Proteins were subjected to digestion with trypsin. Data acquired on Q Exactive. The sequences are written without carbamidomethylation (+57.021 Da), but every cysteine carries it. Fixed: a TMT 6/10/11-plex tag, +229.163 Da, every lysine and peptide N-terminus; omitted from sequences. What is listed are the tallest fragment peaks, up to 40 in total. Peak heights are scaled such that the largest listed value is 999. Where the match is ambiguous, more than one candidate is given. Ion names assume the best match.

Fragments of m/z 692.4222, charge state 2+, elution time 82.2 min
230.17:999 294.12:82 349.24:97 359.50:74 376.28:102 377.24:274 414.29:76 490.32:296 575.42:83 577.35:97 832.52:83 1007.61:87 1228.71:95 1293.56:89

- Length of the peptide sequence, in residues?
  8 residues.

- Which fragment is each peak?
  230.17 -> tag ion, 349.24 -> a1, 376.28 -> y1, 377.24 -> b1, 490.32 -> b2, 575.42 -> a3, 577.35 -> y3, 1007.61 -> y7

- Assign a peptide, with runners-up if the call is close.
  - FLLGFSNK, probability 98%

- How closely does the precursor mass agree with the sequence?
  m/z calculated: 692.4237. Resulting error: -2.1 ppm.